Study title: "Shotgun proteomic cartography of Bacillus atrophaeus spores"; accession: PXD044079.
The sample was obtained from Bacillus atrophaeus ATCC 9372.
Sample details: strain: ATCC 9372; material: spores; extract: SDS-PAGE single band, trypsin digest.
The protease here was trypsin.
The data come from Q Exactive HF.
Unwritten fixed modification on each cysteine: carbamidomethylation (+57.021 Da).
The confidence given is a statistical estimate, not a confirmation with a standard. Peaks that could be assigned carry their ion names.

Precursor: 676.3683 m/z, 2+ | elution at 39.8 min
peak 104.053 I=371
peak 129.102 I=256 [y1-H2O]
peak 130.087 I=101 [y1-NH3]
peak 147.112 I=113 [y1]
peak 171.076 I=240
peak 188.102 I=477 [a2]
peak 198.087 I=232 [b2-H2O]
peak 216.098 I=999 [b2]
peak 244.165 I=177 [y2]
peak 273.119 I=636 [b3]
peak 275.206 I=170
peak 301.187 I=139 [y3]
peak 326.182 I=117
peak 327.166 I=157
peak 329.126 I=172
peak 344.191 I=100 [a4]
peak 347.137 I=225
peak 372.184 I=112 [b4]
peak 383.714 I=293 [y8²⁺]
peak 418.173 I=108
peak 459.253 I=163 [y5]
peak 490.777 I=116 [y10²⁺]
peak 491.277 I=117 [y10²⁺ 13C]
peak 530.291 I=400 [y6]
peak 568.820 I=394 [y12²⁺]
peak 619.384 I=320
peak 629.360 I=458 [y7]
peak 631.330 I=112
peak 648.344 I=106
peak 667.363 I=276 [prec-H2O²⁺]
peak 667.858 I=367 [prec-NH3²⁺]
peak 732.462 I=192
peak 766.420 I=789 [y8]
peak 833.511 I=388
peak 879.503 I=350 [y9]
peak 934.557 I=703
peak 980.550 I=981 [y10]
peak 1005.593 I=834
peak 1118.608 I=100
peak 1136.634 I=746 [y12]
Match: TNGVTLHVASAGPK
Confidence in the match: confident, 99%
Other candidates: none
Molecular formula: C58H98N18O19; Intensity explained: 67%; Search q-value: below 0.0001
Likely interfering peptide: NTMATTLSGTVKK, charge 2, m/z 676.37; its peaks: y2 275.206, b3 347.137, b4 418.173, y7 732.462, y8 833.511, y9 934.557, y10 1005.593